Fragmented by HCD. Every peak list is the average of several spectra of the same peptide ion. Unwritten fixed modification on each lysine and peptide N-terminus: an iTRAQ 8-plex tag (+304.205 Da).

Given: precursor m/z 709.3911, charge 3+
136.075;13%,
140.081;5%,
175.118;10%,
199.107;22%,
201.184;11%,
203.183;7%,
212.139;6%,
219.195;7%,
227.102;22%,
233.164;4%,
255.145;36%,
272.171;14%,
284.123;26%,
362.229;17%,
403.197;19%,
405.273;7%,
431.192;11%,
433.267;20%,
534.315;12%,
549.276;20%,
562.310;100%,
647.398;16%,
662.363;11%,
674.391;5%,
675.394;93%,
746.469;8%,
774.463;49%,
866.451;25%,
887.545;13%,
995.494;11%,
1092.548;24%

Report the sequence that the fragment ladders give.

The uncharged mass of the precursor at m/z 709.3911 (3+) is 2125.151 Da.

The y ions, taken from the C-terminus, build up from water plus a proton (19.018):
y1 175.118: +156.100 = R
y2 272.171: +97.053 = P
y(n) 549.276: +277.105 = a mass that would fit N + Y
y(n) 662.363: +113.087 = L/I
y(n) 866.451: +204.088 = a mass that would fit F + G
y(n) 995.494: +129.043 = E
y(n) 1092.548: +97.054 = P
Last y -> MH+ (whole peptide): 1033.61 = a stretch that the mass alone does not identify

From a start of one proton (1.007), the b ions read from the N-terminal end:
b1 362.229: +361.222 = G with the terminal +304.21
b2 433.267: +71.038 = A
b3 562.310: +129.043 = E
b4 675.394: +113.084 = L/I
b5 774.463: +99.069 = V
b6 887.545: +113.082 = L/I

Given the precursor mass, the b ion at 887.545 and the y ion at 1092.548 break bonds that are 147.07 apart: F

Sequence with mass gaps: GAELVLFPE<gap 204.088>L<gap 277.105>PR. Each L may be isoleucine.

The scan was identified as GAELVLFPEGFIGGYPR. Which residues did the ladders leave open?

204.088 Da is GF, whose residues add up to 204.090.
277.105 Da is GGY, whose residues add up to 277.106.
Whole peptide: calculated 2125.151 Da, measured 2125.151.

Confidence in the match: 0.99
Assigned peaks:
y1 +R: 175.118
y2 +P: 272.171
y5 +GGY: 549.276
y6 +I: 662.363
y8 +GF: 866.451
y9 +E: 995.494
y10 +P: 1092.548
b1 +G: 362.229
b2 +A: 433.267
b3 +E: 562.310
b4 +L: 675.394
b5 +V: 774.463
b6 +L: 887.545
y2-NH3: 255.145
a2: 405.273
a3: 534.315
a4: 647.398
a5: 746.469
int PE-CO: 199.107
int PE: 227.102
int PEG: 284.123
int FPEG: 431.192
immonium Y: 136.075